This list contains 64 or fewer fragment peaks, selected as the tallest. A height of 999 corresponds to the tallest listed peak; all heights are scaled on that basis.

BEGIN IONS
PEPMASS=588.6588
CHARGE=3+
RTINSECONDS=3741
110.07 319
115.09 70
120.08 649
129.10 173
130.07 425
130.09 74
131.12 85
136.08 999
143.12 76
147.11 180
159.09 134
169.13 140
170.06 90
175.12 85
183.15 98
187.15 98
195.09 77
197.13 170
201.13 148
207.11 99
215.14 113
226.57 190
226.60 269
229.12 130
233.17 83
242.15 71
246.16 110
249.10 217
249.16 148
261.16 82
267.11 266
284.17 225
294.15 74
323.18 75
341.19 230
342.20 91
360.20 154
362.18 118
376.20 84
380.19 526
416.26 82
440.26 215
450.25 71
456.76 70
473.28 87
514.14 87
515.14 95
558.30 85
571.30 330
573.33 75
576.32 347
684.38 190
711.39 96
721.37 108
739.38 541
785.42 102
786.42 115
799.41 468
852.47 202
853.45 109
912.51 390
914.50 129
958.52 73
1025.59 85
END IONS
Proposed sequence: EHLPVYIIDLMVGHK [99%]
Elemental formula: C82H130N20O21S | Theoretical neutral mass: 1762.9440 Da | Precursor mass error: +6.0 ppm | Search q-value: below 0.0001 | Precursor neutral mass: 1762.955 Da | Order taken from the database: E1-H2, P4-V5
Annotated peaks: imm. H (110.07); y1-H2O (129.10); y1-NH3 (130.09); imm. Y (136.08); y1 (147.11); int(PV-CO) (169.13); int(GH) (195.09); int(PV) (197.13); int(ID-CO) (201.13); int(ID) (229.12); b2-H2O (249.10); b2 (267.11); y2 (284.17); int(VGH) (294.15); y3-H2O (323.18); y3 (341.19); int(IID) (342.20); int(PVY) (360.20); b3-H2O (362.18); b3 (380.19); y4 (440.26); y8^2+ (456.76); int(LPVY) (473.28); b5-H2O (558.30); y5 (571.30); b5 (576.32); y6 (684.38); a6 (711.39); b6-H2O (721.37); b6 (739.38); y7 (799.41); b7 (852.47); y8 (912.51); y9 (1025.59)

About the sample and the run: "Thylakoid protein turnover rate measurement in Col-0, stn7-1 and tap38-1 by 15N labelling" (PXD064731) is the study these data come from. The material is from Arabidopsis thaliana. Sample details: strain: Col-0; genotype: wild type; treatment: 15N metabolic labelling. Digestion enzyme: trypsin. Setup: Orbitrap Exploris 240, HCD.